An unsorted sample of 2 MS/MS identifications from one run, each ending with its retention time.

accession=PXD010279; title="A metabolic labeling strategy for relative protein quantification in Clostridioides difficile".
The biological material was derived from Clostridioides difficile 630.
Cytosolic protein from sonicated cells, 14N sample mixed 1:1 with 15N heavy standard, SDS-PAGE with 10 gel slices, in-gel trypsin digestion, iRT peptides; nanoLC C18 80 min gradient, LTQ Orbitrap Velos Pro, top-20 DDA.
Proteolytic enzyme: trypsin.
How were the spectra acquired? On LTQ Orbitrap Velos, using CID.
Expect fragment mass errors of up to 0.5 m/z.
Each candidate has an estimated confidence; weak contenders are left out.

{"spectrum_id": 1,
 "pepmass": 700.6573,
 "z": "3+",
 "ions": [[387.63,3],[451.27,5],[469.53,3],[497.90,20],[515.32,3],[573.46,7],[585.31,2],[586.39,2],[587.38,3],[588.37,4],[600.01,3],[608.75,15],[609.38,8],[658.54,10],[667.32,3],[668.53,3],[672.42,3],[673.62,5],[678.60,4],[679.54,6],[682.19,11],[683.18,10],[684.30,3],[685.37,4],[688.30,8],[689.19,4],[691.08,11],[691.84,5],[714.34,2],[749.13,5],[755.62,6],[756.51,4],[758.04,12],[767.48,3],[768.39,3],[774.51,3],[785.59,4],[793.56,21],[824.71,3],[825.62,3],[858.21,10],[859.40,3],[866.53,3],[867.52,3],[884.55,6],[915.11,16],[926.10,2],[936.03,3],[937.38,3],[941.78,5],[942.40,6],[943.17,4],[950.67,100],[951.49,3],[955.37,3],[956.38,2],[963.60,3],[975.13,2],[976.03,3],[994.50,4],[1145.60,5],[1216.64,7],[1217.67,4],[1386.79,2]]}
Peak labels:
451.27	y(3)+ +LYR
588.37	y(4)+ +H
774.51	y(5)+ +W
994.50	y(7)+ +GY
497.90	y(7)++
1216.64	y(9)+ +AC(+47.98)
608.75	y(9)++
658.54	y(10)++ +V
1386.79	y(11)+ +A
758.04	y(12)++ +Q
793.56	y(13)++ +A
858.21	y(14)++ +E
915.11	y(15)++ +N
950.67	y(16)++ +A
515.32	b(5)+
714.34	b(7)+ +AQ
785.59	b(8)+ +A
884.55	b(9)+ +V
963.60	b(17)++
767.48	b(8)-H2O+
866.53	b(9)-H2O+
1217.67	y(9)+ isotope
Proposed peptide: TVANEAQAVAC(+47.98)GYWHLYR
Confidence: high, 90%
Elution time: 72.5 minutes

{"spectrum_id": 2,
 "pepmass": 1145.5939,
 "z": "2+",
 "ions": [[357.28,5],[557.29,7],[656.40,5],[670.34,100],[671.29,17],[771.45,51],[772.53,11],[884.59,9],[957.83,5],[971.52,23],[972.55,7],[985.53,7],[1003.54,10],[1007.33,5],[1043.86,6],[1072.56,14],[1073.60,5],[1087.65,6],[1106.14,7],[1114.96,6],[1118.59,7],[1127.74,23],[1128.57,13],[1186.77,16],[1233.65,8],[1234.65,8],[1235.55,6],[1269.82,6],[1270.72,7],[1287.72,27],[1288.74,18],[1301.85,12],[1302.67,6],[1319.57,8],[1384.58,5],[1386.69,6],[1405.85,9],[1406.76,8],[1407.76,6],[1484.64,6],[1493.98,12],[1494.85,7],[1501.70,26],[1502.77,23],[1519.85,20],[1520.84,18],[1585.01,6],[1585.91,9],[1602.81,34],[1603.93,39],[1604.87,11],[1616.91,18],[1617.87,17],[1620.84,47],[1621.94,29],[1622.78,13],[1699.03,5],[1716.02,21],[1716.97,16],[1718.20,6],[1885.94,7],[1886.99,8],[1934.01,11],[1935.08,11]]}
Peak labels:
357.28	y(3)+ +PIK
670.34	y(6)+ +PSE
771.45	y(7)+ +T
884.59	y(8)+ +L
971.52	y(9)+ +S
1072.56	y(10)+ +T
1186.77	y(11)+ +N
1287.72	y(12)+ +T
1386.69	y(13)+ +V
1501.70	y(14)+ +D
1616.91	y(15)+ +D
1716.02	y(16)+ +V
1885.94	y(18)+ +GI
1043.86	y(20)++ +TV
1003.54	b(10)+
1319.57	b(13)+ +TNT
1519.85	b(15)+ +SL
1620.84	b(16)+ +T
1934.01	b(19)+ +PSE
1269.82	y(12)-H2O+
1270.72	y(12)-NH3+
1484.64	y(14)-NH3+
1699.03	y(16)-NH3+
557.29	b(6)-H2O+
656.40	b(7)-H2O+
985.53	b(10)-H2O+
1087.65	b(11)-NH3+
1301.85	b(13)-H2O+
1602.81	b(16)-H2O+
1603.93	b(16)-NH3+
671.29	y(6)+ isotope
772.53	y(7)+ isotope
972.55	y(9)+ isotope
1073.60	y(10)+ isotope
1288.74	y(12)+ isotope
1520.84	b(15)+ isotope
1604.87	b(16)-NH3+ isotope
1617.87	y(15)+ isotope
1621.94	b(16)+ isotope
1716.97	y(16)+ isotope
1886.99	y(18)+ isotope
1935.08	b(19)+ isotope
Proposed peptide: GFTVGIVDDVTNTSLTPSEPIK
Confidence: very high, 99%
Elution time: 70.8 minutes